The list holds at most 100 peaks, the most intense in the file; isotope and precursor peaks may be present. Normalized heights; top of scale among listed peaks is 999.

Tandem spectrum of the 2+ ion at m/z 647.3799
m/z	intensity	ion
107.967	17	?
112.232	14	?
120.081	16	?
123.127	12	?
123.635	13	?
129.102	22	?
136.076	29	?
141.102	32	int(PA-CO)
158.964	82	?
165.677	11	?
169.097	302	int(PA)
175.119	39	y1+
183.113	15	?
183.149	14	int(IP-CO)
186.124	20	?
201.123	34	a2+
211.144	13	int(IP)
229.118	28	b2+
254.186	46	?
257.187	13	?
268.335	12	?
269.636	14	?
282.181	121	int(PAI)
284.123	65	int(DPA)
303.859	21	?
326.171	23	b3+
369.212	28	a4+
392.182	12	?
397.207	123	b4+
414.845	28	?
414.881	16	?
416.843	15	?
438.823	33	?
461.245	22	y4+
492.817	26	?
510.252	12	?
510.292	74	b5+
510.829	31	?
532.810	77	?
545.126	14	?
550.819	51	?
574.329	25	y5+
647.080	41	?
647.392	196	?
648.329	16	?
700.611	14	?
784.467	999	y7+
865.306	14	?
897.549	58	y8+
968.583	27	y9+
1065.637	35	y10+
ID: LDPAIPLITGQR (high)
PTMs: none; Monoisotopic mass: 1292.7452 Da; Explained intensity: 68%; Source protein: A-type ATP synthase subunit A (atpA, A0A2K5ANP5); Residues: 205-216; Measured neutral mass: 1292.745 Da; Order not shown by the fragments: L1-D2, P6-L7, T9-Q11

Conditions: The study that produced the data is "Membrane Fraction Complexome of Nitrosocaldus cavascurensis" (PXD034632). Organism: Candidatus Nitrosocaldus cavascurensis. Experimental condition: material: cell membrane fraction; medium: freshwater medium with 1 mM ammonium chloride and 1 mM pyruvate; setting: bioreactor batch culture at 68 °C, pH 7.0; extract: n-dodecyl-beta-D-maltoside solubilized membrane proteins, blue-native PAGE gel bands. The protease used was trypsin. Measured on Q Exactive HF. Processing: isotope clusters collapsed and converted to charge 1; other peaks left as measured.